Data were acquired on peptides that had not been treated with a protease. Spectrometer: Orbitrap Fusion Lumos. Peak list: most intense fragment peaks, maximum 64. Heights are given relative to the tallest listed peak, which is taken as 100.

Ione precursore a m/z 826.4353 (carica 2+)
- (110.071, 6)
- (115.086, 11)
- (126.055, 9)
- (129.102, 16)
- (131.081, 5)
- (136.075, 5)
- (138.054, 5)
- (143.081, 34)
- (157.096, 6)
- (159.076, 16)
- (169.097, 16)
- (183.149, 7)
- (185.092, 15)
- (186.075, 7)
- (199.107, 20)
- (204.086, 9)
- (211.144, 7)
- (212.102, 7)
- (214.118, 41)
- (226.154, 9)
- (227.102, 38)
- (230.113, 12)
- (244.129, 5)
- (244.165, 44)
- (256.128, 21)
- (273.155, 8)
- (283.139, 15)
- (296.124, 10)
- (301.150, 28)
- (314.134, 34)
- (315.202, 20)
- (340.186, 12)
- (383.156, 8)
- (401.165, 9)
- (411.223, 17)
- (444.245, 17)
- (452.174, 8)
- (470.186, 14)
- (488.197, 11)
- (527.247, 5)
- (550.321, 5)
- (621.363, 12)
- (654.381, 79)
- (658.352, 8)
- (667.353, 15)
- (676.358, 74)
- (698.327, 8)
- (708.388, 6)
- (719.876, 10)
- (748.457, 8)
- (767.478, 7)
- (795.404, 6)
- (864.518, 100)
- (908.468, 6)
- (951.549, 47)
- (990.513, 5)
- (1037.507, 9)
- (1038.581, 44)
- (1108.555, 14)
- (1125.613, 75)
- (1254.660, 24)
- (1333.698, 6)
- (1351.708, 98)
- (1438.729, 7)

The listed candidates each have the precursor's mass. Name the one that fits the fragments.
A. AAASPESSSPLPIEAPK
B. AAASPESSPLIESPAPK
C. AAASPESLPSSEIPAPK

AAASPESSSPLPIEAPK, candidate A. The b and y ion matches total 17 for A, 14 for B and 14 for C.

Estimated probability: 99%
Marked peaks:
a2: 115.086
y1-H2O: 129.102
internal AS-CO: 131.081
b2: 143.081
internal SP-CO: 157.096
internal AS: 159.076
internal AP: 169.097
internal PL-CO: 183.149
internal SP: 185.092
internal PE-CO: 199.107
internal PL: 211.144
internal AAS-H2O: 212.102
b3: 214.118
y2-H2O: 226.154
internal PE: 227.102
internal AAS: 230.113
y2: 244.165
internal ASP: 256.128
a4: 273.155
b4-H2O: 283.139
internal SPE-H2O: 296.124
b4: 301.150
internal SPE: 314.134
y3: 315.202
internal PIE: 340.186
internal SPES: 401.165
internal PIEA: 411.223
y4: 444.245
internal PESSS: 488.197
b6: 527.247
internal PLPIE: 550.321
internal PLPIEA: 621.363
y6: 654.381
y13-H2O²⁺: 667.353
y13²⁺: 676.358
y14²⁺: 719.876
y8: 864.518
y9: 951.549
y10: 1038.581
y11: 1125.613
y12: 1254.660
y13-H2O: 1333.698
y13: 1351.708
y14: 1438.729